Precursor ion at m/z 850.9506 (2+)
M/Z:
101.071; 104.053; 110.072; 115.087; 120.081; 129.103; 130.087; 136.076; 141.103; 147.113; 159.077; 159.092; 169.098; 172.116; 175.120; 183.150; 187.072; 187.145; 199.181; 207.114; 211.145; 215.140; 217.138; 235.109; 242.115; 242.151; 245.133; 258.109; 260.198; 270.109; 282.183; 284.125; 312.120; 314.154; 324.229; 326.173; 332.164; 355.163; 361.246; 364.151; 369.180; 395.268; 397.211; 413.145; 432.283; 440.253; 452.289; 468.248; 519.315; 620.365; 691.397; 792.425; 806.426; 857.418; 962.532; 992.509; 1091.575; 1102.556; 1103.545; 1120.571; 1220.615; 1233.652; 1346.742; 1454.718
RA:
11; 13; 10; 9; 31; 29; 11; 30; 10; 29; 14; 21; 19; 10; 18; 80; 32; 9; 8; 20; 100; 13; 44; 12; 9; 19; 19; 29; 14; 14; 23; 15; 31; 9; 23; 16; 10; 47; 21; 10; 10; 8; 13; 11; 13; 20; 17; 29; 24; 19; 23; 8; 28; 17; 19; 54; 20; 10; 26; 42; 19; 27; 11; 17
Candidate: ADAPLIQWDATSATLK (99%)
Monoisotopic mass: 1699.8781 Da
Bond coverage: 14 of 15
Stretches of unproven order: A1-D2
Marked peaks: 147.113 y1, 260.198 y2, 361.246 y3, 432.283 y4, 519.315 y5, 620.365 y6, 691.397 y7, 806.426 y8, 992.509 y9, 1120.571 y10, 1233.652 y11, 1346.742 y12, 187.072 b2, 258.109 b3, 355.163 b4, 468.248 b5, 129.103 y1-H2O, 130.087 y1-NH3, 1102.556 y10-H2O, 1103.545 y10-NH3, 159.077 a2, 440.253 a5, 282.183 int APL, 284.125 int DAP, 324.229 int PLI, 395.268 int APLI, 397.211 int DAPL, 452.289 int PLIQ, 101.071 imm. Q, 159.092 imm. W
Likely also present: MLSFEEIGTSTLQSR, 2+, precursor 849.92. Ions: 175.120 y1, 245.133 b2, 332.164 b3, 792.425 y7, 962.532 y9, 1091.575 y10, 1220.615 y11, 1454.718 y13

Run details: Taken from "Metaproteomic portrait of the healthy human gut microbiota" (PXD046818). Fecal samples from existing datasets; LC-MS/MS data-dependent label-free acquisition on Orbitrap instruments, no subcellular or offline peptide fractionation; preparation per original studies. Conditions of this sample: organism: human gut metagenome; material: feces; clinical group: healthy. Proteins were cut into peptides with trypsin. Instrument used: orbitrap. Fragmentation used: HCD.